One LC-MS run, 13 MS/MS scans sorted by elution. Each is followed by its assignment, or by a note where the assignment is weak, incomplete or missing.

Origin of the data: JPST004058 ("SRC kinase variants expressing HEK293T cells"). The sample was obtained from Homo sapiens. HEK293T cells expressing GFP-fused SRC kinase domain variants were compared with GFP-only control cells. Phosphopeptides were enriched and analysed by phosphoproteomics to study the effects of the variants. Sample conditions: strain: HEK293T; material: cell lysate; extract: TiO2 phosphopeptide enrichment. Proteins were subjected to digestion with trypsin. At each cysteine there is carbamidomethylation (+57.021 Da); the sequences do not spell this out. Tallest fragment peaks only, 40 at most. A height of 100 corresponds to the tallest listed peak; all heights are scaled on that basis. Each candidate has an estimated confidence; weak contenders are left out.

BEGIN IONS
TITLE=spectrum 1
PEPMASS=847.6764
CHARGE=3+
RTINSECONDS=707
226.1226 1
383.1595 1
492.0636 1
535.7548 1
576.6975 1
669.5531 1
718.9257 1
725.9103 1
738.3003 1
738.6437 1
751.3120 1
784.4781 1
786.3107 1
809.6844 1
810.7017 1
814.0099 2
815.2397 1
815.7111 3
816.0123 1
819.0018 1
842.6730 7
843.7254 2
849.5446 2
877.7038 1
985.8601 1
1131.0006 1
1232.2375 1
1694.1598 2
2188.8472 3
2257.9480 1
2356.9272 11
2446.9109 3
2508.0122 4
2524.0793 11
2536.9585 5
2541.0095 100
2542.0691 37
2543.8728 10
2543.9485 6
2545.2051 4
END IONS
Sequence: SPPASSAASADQHSQSGSSS[Phospho]DNTER [15%]; else SPPASSAASADQHSQSGSS[Phospho]SDNTER [10%]; else SPPASSAASADQHSQSGS[Phospho]SSDNTER [10%]; else SPPASSAASADQHSQS[Phospho]GSSSDNTER [10%]
These differ only in where the modification sits.
Peak labels under the best match:
y_14-H3PO4²⁺ 751.3120
y_23³⁺ 786.3107
y_21 2188.8472
y_23 2356.9272
prec 2541.0095

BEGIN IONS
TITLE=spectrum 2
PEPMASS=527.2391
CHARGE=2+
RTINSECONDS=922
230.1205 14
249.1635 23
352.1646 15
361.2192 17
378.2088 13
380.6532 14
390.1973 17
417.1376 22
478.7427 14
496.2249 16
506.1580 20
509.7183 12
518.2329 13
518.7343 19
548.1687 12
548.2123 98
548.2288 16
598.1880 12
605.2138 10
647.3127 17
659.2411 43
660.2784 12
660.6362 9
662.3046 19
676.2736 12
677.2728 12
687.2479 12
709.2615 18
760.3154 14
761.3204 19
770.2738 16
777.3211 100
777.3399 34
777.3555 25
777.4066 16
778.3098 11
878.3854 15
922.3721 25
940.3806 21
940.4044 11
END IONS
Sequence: LYTQSAY[Phospho]K [95%]
Intensity explained: 45%
Taxon: Homo sapiens
Peak labels:
a_2 249.1635
b_3 378.2088
y_6-NH3²⁺ 380.6532
prec-H2O²⁺ 518.2329
y_4 548.2123
b_6-NH3 647.3127
y_5-NH3 659.2411
y_5 676.2736
y_6 777.3211
y_7-H2O 922.3721
y_7 940.3806

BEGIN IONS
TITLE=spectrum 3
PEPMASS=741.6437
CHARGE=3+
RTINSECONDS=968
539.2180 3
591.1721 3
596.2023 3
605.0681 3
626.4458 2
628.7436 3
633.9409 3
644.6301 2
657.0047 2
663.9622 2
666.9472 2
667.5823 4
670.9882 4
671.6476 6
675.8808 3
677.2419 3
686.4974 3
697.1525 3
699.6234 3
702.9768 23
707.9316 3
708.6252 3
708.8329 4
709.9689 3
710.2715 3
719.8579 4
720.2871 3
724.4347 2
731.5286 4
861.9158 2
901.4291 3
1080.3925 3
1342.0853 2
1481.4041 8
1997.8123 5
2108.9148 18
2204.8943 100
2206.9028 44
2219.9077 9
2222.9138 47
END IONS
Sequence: QPPYS[Phospho]PHHS[Phospho]PTPSPHGSPR [15%]; else QPPYS[Phospho]PHHSPTPSPHGS[Phospho]PR [10%]; else QPPY[Phospho]SPHHS[Phospho]PTPSPHGSPR [5%]; else QPPY[Phospho]S[Phospho]PHHSPTPSPHGSPR [5%]
These differ only in where the modification sits.
Peak labels under the best match:
b_9²⁺ 596.2023
y_17 1997.8123
prec 2222.9138

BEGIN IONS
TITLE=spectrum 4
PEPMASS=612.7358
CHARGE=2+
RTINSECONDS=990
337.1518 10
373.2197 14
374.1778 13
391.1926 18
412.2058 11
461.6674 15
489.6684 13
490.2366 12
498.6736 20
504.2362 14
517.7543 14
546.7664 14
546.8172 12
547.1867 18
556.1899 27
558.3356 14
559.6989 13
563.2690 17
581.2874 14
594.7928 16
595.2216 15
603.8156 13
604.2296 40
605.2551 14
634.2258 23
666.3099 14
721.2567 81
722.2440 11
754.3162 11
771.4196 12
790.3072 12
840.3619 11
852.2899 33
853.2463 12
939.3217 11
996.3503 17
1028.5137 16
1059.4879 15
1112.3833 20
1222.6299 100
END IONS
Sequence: LDGSMSY[Phospho]SER [98%]
Intensity explained: 38%
Taxon: Homo sapiens
Peak labels:
y_3 391.1926
y_8-H2O²⁺ 489.6684
y_8²⁺ 498.6736
y_9-H2O²⁺ 547.1867
y_9²⁺ 556.1899
prec-NH3²⁺ 604.2296
y_4 634.2258
y_5 721.2567
y_6 852.2899
y_7 939.3217
y_8 996.3503

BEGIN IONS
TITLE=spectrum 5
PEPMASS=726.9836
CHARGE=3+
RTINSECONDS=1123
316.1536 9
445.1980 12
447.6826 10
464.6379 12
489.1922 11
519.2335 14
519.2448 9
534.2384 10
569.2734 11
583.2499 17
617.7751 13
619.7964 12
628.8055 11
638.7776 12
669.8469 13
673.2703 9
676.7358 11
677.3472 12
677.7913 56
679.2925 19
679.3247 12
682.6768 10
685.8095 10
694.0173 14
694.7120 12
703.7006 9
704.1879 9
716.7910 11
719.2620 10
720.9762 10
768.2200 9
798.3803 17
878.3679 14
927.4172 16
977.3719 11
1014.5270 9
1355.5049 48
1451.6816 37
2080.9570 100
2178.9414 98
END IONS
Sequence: NS[Phospho]RTEEPTVASESVENGHR [25%]; else NSRT[Phospho]EEPTVASESVENGHR [15%]; else NSRTEEPT[Phospho]VASESVENGHR [15%]; else NSRTEEPTVAS[Phospho]ESVENGHR [5%]
These differ only in where the modification sits.
Peak labels under the best match:
b_8-H2O²⁺ 489.1922
y_10-H2O²⁺ 534.2384
b_10²⁺ 583.2499
b_13-H3PO4²⁺ 685.8095
prec-H2O³⁺ 720.9762
y_7 798.3803
y_8 927.4172
b_8-H2O 977.3719
prec 2178.9414

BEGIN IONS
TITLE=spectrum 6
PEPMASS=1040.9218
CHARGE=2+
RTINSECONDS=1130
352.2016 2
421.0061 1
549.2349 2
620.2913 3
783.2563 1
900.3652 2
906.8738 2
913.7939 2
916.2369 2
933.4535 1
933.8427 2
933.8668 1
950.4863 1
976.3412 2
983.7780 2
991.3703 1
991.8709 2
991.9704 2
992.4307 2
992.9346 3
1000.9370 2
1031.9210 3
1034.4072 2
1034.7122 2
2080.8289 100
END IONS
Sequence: TDMDNQIVVS[Phospho]DYAQMDR [50%]; else TDMDNQIVVSDY[Phospho]AQMDR [10%]
These differ only in where the modification sits.
Peak labels under the best match:
y_4 549.2349
y_5 620.2913
b_8-NH3 900.3652
prec-H2O²⁺ 1031.9210
prec 2080.8289

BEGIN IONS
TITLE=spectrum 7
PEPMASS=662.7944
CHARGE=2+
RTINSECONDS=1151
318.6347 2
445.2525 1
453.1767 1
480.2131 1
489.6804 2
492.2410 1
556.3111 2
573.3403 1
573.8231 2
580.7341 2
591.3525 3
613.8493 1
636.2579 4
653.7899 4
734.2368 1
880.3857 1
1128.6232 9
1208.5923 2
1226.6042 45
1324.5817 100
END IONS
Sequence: RRS[Phospho]SS[Phospho]PFLSK [55%]; else RRSS[Phospho]S[Phospho]PFLSK [25%]; else RRS[Phospho]S[Phospho]SPFLSK [5%]
These differ only in where the modification sits.
Taxon: Homo sapiens
Peak labels under the best match:
b_5-H3PO4²⁺ 318.6347
b_3 480.2131
b_7²⁺ 489.6804
y_5-H2O 573.3403
b_9-H2O²⁺ 580.7341
y_5 591.3525
b_5-H3PO4 636.2579
prec-H2O²⁺ 653.7899
b_5 734.2368
b_7-H3PO4 880.3857
prec 1324.5817

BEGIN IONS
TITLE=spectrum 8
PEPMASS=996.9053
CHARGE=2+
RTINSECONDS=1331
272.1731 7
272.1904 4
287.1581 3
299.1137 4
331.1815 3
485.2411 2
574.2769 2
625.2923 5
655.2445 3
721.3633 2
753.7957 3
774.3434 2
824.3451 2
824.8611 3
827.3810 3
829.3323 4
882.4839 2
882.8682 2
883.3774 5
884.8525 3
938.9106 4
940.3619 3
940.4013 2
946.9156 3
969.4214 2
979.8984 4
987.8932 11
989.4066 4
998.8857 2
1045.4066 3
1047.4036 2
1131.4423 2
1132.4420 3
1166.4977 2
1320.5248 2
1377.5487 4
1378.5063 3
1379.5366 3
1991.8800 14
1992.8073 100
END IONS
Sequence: GAVMEQGTSSSMTAESS[Phospho]PR [75%]; else GAVMEQGTSSSMTAES[Phospho]SPR [10%]
These differ only in where the modification sits.
Taxon: Homo sapiens
Peak labels under the best match:
y_2 272.1731
y_5 655.2445
b_8 774.3434
y_8-H2O 940.3619
prec-H2O²⁺ 987.8932
y_9 1045.4066
y_10 1132.4420
b_12 1166.4977
y_12 1320.5248
y_13 1377.5487
prec 1992.8073

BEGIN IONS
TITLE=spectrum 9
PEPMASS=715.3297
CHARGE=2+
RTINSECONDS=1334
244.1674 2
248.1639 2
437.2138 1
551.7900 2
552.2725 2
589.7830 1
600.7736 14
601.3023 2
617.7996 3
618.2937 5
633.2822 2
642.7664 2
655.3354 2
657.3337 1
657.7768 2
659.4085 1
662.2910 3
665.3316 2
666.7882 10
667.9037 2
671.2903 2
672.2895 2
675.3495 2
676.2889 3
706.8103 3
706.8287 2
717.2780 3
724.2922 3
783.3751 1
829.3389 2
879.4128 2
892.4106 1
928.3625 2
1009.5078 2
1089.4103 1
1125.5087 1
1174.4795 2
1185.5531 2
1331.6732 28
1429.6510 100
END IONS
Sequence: RVS[Phospho]QNSLGEMTK [55%]; else RVSQNS[Phospho]LGEMTK [35%]
These differ only in where the modification sits.
Taxon: Homo sapiens
Peak labels under the best match:
y_2 248.1639
b_11-H2O²⁺ 633.2822
prec-NH3²⁺ 706.8103
y_8 879.4128
y_10 1174.4795
b_11-H3PO4 1185.5531
prec 1429.6510

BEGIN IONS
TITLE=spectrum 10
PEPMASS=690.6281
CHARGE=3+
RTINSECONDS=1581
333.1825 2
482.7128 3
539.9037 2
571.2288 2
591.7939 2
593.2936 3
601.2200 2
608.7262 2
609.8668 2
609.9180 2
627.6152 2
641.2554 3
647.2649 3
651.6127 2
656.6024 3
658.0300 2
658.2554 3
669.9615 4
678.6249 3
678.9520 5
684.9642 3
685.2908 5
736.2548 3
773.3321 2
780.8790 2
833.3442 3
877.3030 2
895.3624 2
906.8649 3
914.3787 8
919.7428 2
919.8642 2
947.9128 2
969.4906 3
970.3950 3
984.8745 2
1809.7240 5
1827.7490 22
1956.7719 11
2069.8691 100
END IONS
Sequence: LEYNY[Phospho]NSHNVYIM[Oxidation]ADK [35%]; else LEY[Phospho]NYNSHNVYIM[Oxidation]ADK [30%]; else LEYNYNSHNVY[Phospho]IM[Oxidation]ADK [20%]
These differ only in where the modification sits.
Taxon: Aequorea victoria
Peak labels under the best match:
y_3 333.1825
y_5 593.2936
y_14³⁺ 609.9180
prec-NH3³⁺ 684.9642
b_6 877.3030
y_14²⁺ 914.3787
y_15-NH3²⁺ 970.3950
y_14-H2O 1809.7240
y_14 1827.7490
y_15 1956.7719
prec 2069.8691

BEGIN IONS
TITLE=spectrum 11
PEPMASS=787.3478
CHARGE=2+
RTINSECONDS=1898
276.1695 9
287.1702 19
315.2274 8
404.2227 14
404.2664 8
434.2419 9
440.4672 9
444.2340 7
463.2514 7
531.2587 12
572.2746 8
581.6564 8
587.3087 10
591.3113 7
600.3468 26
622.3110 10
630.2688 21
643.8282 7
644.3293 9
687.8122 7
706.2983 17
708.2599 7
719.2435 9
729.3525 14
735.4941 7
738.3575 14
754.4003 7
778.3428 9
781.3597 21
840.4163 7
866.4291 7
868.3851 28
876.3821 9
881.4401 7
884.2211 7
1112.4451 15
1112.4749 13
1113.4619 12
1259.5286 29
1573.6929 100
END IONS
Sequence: GSGIFDEST[Phospho]PVQTR [95%]
Intensity explained: 56%
Taxon: Homo sapiens
Peak labels:
y_2 276.1695
y_3 404.2227
y_5 600.3468
y_10²⁺ 630.2688
b_7 706.2983
prec-H3PO4²⁺ 738.3575
prec-H2O²⁺ 778.3428
y_6 781.3597
y_7 868.3851
b_9-H3PO4 876.3821
y_9 1112.4749
y_10 1259.5286
prec 1573.6929

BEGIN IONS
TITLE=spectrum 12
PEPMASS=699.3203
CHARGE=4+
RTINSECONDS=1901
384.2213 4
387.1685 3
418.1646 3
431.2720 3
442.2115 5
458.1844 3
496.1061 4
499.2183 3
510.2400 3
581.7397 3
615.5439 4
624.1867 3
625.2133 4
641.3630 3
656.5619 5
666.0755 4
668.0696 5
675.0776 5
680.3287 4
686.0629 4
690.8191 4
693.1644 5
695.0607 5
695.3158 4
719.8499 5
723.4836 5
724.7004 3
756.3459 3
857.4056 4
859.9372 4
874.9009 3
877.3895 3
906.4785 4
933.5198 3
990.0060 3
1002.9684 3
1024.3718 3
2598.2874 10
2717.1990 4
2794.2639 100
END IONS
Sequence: GDFHS[Phospho]PIVLGRPPNTEDRESPS[Phospho]VK [35%]; else GDFHS[Phospho]PIVLGRPPNTEDRES[Phospho]PSVK [25%]
These differ only in where the modification sits.
Peak labels under the best match:
b_8-H2O²⁺ 458.1844
y_8²⁺ 499.2183
y_4 510.2400
b_5 624.1867
prec-NH3⁴⁺ 695.0607
prec-NH3⁴⁺ 13C 695.3158
y_15²⁺ 874.9009
prec 2794.2639

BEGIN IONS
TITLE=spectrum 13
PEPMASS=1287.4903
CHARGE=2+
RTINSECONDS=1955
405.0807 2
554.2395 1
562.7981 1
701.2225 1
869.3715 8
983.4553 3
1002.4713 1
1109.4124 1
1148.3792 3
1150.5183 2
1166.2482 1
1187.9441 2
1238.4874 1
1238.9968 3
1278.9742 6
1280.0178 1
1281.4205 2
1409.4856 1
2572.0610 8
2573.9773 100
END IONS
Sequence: QASASY[Phospho]DSEEEEEGLPMSYDEK [45%]; else QASASYDS[Phospho]EEEEEGLPMSYDEK [5%]; else QASAS[Phospho]YDSEEEEEGLPMSYDEK [5%]
These differ only in where the modification sits.
Peak labels under the best match:
y_4 554.2395
y_7 869.3715
b_10 1148.3792
y_10-H2O 1150.5183
y_20²⁺ 1187.9441
prec-H3PO4²⁺ 1238.4874
prec-H3PO4²⁺ 13C 1238.9968
prec-NH3²⁺ 1278.9742
prec 2573.9773